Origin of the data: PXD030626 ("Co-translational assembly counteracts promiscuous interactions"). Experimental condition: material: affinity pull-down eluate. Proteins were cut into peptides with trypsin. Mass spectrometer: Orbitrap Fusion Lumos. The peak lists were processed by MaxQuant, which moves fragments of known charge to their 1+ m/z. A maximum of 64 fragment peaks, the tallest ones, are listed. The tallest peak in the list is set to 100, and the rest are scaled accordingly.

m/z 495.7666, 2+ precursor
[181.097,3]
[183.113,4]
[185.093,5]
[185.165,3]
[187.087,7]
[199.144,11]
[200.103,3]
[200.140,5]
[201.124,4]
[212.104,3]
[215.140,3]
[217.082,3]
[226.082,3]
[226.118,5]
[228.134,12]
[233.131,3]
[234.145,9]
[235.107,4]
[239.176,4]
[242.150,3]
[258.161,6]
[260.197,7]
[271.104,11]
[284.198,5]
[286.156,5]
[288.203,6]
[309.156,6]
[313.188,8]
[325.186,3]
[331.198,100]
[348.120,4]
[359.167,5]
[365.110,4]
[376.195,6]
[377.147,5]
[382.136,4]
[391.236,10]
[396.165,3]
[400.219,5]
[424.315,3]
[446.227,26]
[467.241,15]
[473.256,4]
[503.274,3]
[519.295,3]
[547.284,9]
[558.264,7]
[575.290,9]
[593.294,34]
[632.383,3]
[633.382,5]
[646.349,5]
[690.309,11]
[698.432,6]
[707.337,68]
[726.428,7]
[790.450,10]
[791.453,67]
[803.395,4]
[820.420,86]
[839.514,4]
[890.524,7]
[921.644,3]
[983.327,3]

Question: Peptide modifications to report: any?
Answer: Nope.

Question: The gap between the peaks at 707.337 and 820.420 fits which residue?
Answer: With a residue mass of 113.084, leucine or isoleucine (L/I) matches the gap of 113.083.

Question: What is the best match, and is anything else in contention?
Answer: GILNFDPSK
How sure: almost certain
Alternative assignments: n/a

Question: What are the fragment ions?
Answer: internal-PS 185.093, internal-LN-CO 200.140, internal-LN 228.134, y2 234.145, b3 284.198, y3-H2O 313.188, y3 331.198, internal-NFD 377.147, y4 446.227, y5 593.294, y6-NH3 690.309, y6 707.337, y7-NH3 803.395, y7 820.420